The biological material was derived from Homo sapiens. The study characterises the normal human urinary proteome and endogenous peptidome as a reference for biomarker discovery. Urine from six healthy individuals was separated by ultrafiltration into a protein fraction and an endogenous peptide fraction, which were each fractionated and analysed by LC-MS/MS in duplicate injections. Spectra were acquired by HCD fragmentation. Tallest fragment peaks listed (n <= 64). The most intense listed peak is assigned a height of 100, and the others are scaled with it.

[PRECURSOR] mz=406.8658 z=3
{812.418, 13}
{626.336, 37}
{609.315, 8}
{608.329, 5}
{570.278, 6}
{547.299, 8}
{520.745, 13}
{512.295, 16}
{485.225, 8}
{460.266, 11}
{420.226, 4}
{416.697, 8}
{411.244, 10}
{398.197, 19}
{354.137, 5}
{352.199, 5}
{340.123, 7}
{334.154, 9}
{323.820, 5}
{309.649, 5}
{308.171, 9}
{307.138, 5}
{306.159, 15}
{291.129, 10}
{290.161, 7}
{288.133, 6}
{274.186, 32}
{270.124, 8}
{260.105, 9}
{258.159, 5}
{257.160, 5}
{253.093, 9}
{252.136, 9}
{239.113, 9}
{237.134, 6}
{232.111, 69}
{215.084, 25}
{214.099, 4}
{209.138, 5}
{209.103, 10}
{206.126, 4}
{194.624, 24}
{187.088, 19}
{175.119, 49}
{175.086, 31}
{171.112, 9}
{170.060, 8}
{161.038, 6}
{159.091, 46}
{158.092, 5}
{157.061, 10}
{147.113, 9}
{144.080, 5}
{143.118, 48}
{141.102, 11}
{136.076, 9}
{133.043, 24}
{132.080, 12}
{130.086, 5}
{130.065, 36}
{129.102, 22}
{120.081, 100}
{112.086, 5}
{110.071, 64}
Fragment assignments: y1 175.119, y2 274.186, y3 411.244, y3 2+ 206.126, y4 512.295, y5 626.336, y6 812.418, b2 260.105, y1-NH3 158.092, y2-NH3 257.160, y5-H2O 608.329, y6-NH3 2+ 398.197, a1 133.043, a2 232.111, int. HV-CO 209.138, int. HV 237.134, int. TH 239.113, int. FW-CO 306.159, int. FW 334.154, immonium H 110.071, immonium R-NH3 112.086, immonium F 120.081, immonium W 159.091
Sequence: C[Carbamidomethyl]VFWNTHVR
Estimated probability: 99%
Calculated mass: 1217.5764 Da; Precursor error: -0.7 ppm; Explained intensity: 55%; Backbone bonds with an ion: 7 of 8; Species: Homo sapiens; Precursor neutral mass: 1217.576 Da; Order taken from the database: C1-V2